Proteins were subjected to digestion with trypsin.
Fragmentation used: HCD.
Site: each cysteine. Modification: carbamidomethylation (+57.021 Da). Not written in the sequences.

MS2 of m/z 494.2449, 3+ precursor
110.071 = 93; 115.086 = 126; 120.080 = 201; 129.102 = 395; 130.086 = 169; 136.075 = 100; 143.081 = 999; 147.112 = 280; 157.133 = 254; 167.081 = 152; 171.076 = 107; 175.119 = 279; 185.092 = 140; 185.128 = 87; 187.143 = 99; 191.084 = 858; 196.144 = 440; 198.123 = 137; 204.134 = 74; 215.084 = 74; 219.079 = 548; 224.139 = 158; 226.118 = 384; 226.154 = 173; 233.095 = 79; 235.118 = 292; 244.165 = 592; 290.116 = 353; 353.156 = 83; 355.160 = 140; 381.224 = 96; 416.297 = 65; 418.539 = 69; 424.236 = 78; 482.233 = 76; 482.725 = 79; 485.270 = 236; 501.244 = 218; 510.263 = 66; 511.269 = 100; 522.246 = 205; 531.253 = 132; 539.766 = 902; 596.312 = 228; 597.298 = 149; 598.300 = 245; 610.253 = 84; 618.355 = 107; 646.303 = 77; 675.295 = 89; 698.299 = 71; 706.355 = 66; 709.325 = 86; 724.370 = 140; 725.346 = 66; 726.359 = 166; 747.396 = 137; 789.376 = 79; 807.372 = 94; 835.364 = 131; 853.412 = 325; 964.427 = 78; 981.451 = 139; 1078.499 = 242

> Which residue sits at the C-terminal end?
Lysine (K)

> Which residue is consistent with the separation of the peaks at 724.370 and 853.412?
The spacing of 129.042 matches glutamate (E), whose residue mass is 129.043.

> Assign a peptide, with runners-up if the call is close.
SMALPQEQSQHPK
Assignment confidence: 0.99

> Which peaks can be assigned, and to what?
110.071 = imm. H, 129.102 = y1-H2O, 130.086 = y1-NH3, 147.112 = y1, 191.084 = a2, 219.079 = b2, 226.154 = y2-H2O, 244.165 = y2, 290.116 = b3, 353.156 = int SQH, 355.160 = int PQE, 381.224 = y3, 482.233 = y8-H2O^2, 482.725 = y8-NH3^2, 531.253 = y9-NH3^2, 539.766 = y9^2, 596.312 = y5, 706.355 = y6-H2O, 724.370 = y6, 853.412 = y7

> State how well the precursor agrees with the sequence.
Using the theoretical m/z of 494.2453, one obtains an error of -0.8 ppm.

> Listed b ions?
b2 and b3.

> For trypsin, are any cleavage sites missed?
Missed sites: 0.